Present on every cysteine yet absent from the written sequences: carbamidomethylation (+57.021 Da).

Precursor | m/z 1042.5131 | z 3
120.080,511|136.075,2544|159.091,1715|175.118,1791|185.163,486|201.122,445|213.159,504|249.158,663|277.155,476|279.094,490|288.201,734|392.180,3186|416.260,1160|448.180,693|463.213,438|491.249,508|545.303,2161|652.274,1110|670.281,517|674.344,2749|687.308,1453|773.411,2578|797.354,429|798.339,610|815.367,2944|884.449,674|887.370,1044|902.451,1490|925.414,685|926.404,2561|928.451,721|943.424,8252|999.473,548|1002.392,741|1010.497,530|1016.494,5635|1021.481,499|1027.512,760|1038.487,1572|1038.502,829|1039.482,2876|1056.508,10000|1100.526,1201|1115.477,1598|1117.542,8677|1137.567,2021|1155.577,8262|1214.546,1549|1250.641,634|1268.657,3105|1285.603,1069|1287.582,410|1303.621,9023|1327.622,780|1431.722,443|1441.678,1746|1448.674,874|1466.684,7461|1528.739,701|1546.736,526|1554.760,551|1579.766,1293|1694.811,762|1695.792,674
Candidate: QPSCTLQQLVLYDIYWTNEVEEQLR
Probability correct: 99%
Alternative assignments: none found
Mods: only the fixed ones
Molecular formula: C139H213N35O45S
Theoretical neutral mass: 3124.5176 Da
Precursor error: -0.0 ppm
Bond coverage: 19 of 24
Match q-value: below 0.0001
Protein: Ribonuclease inhibitor (Rnh1, Q91VI7)
Protein positions: 419-443
Observed mass: 3124.517 Da
Fragment assignments:
immonium Y 136.08
immonium W 159.09
y1 175.12
internal LV-CO 185.16
internal LV 213.16
internal LY-CO 249.16
internal LY 277.16
internal YD 279.09
y2 288.20
internal LYD 392.18
y3 416.26
internal VLYD 491.25
y4 545.30
b6-NH3 670.28
y5 674.34
b6 687.31
y6 773.41
b7-H2O 797.35
b7-NH3 798.34
b7 815.37
y7-H2O 884.45
y7 902.45
b8-H2O 925.41
b8-NH3 926.40
b8 943.42
y8-NH3 999.47
y8 1016.49
b9-H2O 1038.50
b9-NH3 1039.48
b9 1056.51
y9-NH3 1100.53
y9 1117.54
b10-H2O 1137.57
b10 1155.58
b11-H2O 1250.64
b11 1268.66
y10-H2O 1285.60
y10 1303.62
b12 1431.72
y11-H2O 1448.67
y11 1466.68
b13-H2O 1528.74
b13 1546.74
y12 1579.77

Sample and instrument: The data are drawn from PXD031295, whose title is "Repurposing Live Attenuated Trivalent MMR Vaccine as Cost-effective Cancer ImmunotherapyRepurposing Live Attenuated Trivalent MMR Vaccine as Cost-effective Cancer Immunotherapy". The sample analysed here came from Mus musculus. Experimental condition: strain: Hepa 1-6 syngeneic tumor; material: tumor tissue, formalin-fixed paraffin-embedded. The protease here was trypsin. The instrument used was Orbitrap Exploris 480.